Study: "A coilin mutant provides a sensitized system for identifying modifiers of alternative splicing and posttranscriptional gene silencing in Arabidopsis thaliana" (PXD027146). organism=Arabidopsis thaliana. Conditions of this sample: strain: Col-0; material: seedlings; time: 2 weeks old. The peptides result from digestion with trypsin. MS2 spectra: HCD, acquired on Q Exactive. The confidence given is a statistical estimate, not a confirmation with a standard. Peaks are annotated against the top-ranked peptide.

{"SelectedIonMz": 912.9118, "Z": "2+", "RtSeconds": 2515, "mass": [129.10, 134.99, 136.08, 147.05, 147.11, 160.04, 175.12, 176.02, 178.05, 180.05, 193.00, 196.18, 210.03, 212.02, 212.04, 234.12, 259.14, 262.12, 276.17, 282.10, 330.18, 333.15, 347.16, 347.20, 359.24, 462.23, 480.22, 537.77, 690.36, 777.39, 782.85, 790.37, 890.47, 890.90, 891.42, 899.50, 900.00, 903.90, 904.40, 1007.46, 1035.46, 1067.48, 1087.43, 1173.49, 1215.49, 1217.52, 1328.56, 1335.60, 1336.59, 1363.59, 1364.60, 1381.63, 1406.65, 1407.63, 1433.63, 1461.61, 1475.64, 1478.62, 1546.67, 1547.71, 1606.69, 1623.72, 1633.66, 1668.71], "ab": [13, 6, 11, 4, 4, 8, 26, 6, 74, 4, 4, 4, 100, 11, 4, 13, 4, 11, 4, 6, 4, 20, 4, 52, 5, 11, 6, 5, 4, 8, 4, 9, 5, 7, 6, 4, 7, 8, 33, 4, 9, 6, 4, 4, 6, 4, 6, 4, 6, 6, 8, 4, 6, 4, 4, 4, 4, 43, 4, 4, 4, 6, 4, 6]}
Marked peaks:
175.12: y1
276.17: y2
347.20: y3
462.23: y4
790.37: y7
262.12: b2
333.15: b3
480.22: b4
1035.46: b8
1363.59: b11
1478.62: b12
259.14: y2-NH3
330.18: y3-NH3
1087.43: y9-NH3
1215.49: y10-NH3
1328.56: y11-NH3
1475.64: y12-NH3
1546.67: y13-NH3
1217.52: b10-NH3
1633.66: b14-NH3
234.12: a2
1007.46: a8
1335.60: a11
903.90: p-H2O(2+)
904.40: p-NH3(2+)
136.08: Imm-Y
1364.60: b11 iso1
Putative peptide: NFAFIQYEAQEDATR + a sodium ion in place of a proton (+21.982 Da) (site open) - 0.90
Measured neutral mass: 1823.809 Da